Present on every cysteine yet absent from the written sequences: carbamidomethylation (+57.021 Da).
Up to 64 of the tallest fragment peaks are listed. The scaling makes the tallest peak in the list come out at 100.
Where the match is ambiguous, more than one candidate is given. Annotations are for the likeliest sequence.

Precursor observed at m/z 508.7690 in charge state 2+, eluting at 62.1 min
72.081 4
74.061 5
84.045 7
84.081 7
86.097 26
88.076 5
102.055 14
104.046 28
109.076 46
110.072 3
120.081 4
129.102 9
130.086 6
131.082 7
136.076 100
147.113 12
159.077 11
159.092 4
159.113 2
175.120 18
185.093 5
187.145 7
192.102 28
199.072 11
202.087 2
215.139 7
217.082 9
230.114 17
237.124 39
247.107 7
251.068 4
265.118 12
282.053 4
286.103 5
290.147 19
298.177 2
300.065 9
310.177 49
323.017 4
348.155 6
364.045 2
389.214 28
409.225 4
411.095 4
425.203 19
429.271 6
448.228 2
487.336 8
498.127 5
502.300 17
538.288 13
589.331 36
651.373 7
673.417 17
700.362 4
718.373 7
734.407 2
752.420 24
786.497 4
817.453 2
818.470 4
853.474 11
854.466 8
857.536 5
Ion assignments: y1 +K 147.113 | y2 +Y 310.177 | y3 +N[Deamidated] 425.203 | y4 +L 538.288 | y5 +I 651.373 | y6 +T 752.420 | y7 +T 853.474 | b2 +YT 265.118 | y1-H2O 129.102 | y1-NH3 130.086 | y6-H2O 734.407 | b2-H2O 247.107 | b3-H2O 348.155 | a2 237.124 | int(TI-CO) 187.145 | int(TI) 215.139 | int(TTIL) 429.271 | T immonium 74.061 | K-NH3 immonium 84.081 | L/I immonium 86.097 | Y immonium 136.076
Peptide call: YTTILN[Deamidated]YK - very high, 99%
Mods: deamidation on N6; Formula: C48H73N9O15; Mass error: +0.8 ppm; Intensity explained: 47%; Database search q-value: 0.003; Observed mass: 1015.523 Da; Stretches of unproven order: none

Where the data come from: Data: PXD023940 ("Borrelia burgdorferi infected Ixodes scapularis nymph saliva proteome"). Sample details: organism: Ixodes scapularis; material: saliva. Proteolysis was carried out with trypsin. The peptides were measured on Q Exactive.